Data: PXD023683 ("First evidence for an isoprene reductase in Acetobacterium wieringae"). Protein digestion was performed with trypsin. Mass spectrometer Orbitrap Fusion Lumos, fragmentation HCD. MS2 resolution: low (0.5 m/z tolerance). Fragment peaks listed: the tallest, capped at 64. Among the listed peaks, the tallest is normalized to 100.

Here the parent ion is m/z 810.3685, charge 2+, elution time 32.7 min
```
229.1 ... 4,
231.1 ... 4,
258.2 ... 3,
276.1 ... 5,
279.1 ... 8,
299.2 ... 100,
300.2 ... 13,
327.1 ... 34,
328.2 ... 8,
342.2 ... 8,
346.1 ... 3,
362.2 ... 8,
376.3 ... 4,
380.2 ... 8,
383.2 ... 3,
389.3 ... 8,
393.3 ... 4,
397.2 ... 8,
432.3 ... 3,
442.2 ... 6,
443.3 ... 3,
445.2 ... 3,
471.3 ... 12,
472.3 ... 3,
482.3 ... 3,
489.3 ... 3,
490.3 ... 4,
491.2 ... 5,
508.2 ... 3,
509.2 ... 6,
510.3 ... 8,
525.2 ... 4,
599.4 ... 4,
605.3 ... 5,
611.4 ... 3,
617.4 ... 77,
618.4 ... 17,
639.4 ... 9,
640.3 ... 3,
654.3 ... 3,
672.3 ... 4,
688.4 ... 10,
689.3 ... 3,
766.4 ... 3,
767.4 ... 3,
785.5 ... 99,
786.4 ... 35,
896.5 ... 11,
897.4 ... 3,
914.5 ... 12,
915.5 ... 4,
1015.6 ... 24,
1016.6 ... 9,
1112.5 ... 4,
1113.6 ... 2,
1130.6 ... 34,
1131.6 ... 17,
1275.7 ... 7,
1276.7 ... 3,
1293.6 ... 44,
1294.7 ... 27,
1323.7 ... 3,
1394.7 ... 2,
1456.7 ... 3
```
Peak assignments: 276.1 y2, 389.3 y3, 617.4 y5, 688.4 y6, 785.5 y7, 393.3 y7++, 914.5 y8, 1015.6 y9, 508.2 y9++, 1130.6 y10, 1293.6 y11, 1456.7 y12, 327.1 b2, 490.3 b3, 605.3 b4, 258.2 y2-H2O, 599.4 y5-H2O, 896.5 y8-H2O, 1112.5 y10-H2O, 1275.7 y11-H2O, 299.2 a2, 618.4 y5 13C, 786.4 y7 13C, 915.5 y8 13C, 1016.6 y9 13C, 1131.6 y10 13C, 1294.7 y11 13C
Candidate sequences: {"YYYDTEPAPMLEK": "99%"}
Mods: none
Calculated mass: 1618.7225 Da
Precursor error: -0.0 ppm
Cleavages seen: 10 of 12